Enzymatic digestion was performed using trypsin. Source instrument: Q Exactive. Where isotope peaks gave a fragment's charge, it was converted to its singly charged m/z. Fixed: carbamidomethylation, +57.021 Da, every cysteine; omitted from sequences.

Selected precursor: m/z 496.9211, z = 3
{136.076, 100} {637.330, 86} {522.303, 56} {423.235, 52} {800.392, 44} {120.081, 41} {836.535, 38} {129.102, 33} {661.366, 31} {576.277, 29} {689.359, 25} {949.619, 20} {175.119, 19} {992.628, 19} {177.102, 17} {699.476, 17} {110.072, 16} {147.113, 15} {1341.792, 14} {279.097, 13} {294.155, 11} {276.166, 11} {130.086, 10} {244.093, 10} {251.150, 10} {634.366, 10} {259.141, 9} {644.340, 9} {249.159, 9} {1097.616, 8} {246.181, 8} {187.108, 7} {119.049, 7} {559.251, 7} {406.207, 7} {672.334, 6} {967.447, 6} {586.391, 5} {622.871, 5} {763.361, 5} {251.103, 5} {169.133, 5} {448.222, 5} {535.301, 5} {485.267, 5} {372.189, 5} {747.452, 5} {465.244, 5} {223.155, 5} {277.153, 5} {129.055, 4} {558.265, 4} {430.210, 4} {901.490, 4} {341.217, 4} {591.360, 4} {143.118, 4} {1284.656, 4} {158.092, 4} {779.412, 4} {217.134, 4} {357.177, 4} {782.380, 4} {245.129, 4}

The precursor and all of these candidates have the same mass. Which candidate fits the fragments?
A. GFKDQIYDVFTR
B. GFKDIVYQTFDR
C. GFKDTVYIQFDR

The peptide is GFKDQIYDVFTR (A).

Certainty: 99%
What each peak is:
120.081: imm F
136.076: imm Y
158.092: y(1)-NH3
175.119: y(1)
177.102: a(2)
244.093: DQ internal
249.159: IY-CO internal
251.103: YD-CO internal
259.141: y(2)-NH3
276.166: y(2)
277.153: IY internal
279.097: YD internal
357.177: DQI internal
372.189: KDQ internal
406.207: y(3)-NH3
423.235: y(3)
430.210: b(4)-H2O
448.222: b(4)
522.303: y(4)
558.265: b(5)-H2O
559.251: b(5)-NH3
576.277: b(5)
637.330: y(5)
661.366: a(6)
672.334: b(6)-NH3
689.359: b(6)
782.380: y(6)-H2O
800.392: y(6)
967.447: b(8)
1284.656: y(10)